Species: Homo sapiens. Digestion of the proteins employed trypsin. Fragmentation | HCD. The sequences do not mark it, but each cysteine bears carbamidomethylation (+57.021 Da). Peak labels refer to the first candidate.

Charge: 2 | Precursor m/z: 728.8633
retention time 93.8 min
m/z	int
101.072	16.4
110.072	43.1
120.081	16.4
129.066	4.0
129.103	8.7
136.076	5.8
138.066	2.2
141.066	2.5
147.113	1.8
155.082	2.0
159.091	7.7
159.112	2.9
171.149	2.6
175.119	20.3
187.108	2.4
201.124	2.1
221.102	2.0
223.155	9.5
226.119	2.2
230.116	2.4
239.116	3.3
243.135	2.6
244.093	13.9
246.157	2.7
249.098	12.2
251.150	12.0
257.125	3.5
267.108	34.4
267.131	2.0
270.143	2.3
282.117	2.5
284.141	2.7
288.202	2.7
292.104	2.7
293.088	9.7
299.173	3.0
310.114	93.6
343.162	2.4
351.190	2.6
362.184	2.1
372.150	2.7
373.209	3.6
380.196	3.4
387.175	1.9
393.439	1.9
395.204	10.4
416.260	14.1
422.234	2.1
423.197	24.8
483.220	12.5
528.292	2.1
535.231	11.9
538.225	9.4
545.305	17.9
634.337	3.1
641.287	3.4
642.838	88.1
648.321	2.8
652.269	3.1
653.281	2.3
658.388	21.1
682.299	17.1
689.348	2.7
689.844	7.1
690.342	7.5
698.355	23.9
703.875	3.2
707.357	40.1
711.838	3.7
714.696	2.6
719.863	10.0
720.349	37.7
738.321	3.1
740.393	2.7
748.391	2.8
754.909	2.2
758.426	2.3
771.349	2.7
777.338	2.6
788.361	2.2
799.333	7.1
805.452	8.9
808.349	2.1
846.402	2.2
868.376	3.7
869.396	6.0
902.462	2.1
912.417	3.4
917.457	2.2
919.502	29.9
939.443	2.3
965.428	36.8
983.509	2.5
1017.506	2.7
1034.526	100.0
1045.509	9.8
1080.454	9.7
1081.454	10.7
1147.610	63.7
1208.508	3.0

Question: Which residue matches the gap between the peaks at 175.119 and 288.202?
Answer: Here the gap is 113.083, a match for leucine or isoleucine (L/I) with its residue mass of 113.084.

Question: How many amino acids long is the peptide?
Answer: Peptide length = 11 residues.

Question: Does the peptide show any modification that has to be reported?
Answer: Yes. Reportable: carbamylation on the N-terminus.

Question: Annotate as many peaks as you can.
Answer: 175.12 [y1]; 288.20 [y2]; 416.26 [y3]; 545.31 [y4]; 658.39 [y5]; 805.45 [y6]; 919.50 [y7]; 1034.53 [y8]; 1147.61 [y9]; 642.84 [y10++]; 310.11 [b2]; 423.20 [b3]; 538.23 [b4]; 652.27 [b5]; 799.33 [b6]; 912.42 [b7]; 1017.51 [y8-NH3]; 292.10 [b2-H2O]; 282.12 [a2]; 395.20 [a3]; 719.86 [p-H2O++]; 720.35 [p-NH3++]; 223.16 [HI-CO internal]; 243.14 [LE internal]; 251.15 [HI internal]; 343.16 [IDN internal]; 101.07 [immonium Q]; 110.07 [immonium H]; 120.08 [immonium F]

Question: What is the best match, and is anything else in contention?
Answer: (+43.01)-EHIDNFLEQLR
Match probability: 99%

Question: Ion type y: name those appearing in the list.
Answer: y1, y2, y3, y4, y5, y6, y7, y8, y9 and y10.

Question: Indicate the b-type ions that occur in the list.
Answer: b2, b3, b4, b5, b6 and b7.

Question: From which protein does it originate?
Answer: Mis18-binding protein 1 (MIS18BP1, Q6P0N0), residues 469 to 479.

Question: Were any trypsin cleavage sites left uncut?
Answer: Missed cleavages: none.